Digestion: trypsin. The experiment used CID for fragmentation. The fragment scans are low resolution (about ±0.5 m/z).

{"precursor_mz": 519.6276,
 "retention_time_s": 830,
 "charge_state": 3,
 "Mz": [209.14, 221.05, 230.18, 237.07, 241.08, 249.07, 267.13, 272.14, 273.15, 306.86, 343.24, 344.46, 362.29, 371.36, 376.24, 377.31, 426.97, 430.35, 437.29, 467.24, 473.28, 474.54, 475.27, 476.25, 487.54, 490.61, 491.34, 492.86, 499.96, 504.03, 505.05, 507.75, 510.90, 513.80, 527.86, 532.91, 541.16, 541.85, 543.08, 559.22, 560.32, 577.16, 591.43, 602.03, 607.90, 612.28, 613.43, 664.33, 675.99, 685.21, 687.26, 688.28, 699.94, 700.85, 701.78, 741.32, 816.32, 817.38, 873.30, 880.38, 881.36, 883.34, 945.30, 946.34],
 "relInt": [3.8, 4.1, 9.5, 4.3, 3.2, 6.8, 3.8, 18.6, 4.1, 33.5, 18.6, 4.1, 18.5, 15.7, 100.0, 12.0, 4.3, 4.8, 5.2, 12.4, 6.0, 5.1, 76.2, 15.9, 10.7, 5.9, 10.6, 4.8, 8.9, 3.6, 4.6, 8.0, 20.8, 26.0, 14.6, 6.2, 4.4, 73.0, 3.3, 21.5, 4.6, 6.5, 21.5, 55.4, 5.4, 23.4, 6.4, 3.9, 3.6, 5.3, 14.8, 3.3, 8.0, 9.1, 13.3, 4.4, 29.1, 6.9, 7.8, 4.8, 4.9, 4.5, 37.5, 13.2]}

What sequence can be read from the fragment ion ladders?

Neutral precursor mass: 1555.861 Da, from m/z 519.6276 at charge 3+.

y series, read from the C-terminus, starting from water plus a proton (19.018):
y1 376.24: +357.22 = K(+229.16)
y2 475.27: +99.03 = V
y3 612.28: +137.01 = H
y4 741.32: +129.04 = E
End of the y ladder to MH+: 815.55 = a gap, not read here

Series: b; read from: N-terminus; start: a proton (1.007):
b1 343.24: +342.23 = L/I with the terminal +229.16
b3 559.22: +215.98 = a gap that could be D + T, or E + S
b4 687.26: +128.04 = Q
b5 816.32: +129.06 = E
b6 945.30: +128.98 = E
Going from the last b ion to the whole peptide (MH+ minus water): 593.56 = a gap, not read here

Putting the steps together: (tmt)-L[215.98]QEEHVK(tmt). This is not a full sequence. L stands for leucine or isoleucine, which have the same mass.

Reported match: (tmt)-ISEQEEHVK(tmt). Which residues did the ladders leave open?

SE accounts for the 215.98 gap (calc. 216.075).
Peptide mass: 1555.861 Da (calculated).

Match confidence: very strong, 99%
Interpreted peaks:
y3++: 306.86
b1+: 343.24
y4-H2O++: 362.29
y4++: 371.36
y1+: 376.24
y1+ isotope: 377.31
b6++: 473.28
y2+: 475.27
y2+ isotope: 476.25
y6++: 499.96
precursor-H2O+++: 513.80
b7++: 541.85
b3+: 559.22
b3+ isotope: 560.32
b8++: 591.43
y8++: 607.90
y3+: 612.28
y3+ isotope: 613.43
b4+: 687.26
b4+ isotope: 688.28
y4+: 741.32
b5+: 816.32
b5+ isotope: 817.38
b6+: 945.30
b6+ isotope: 946.34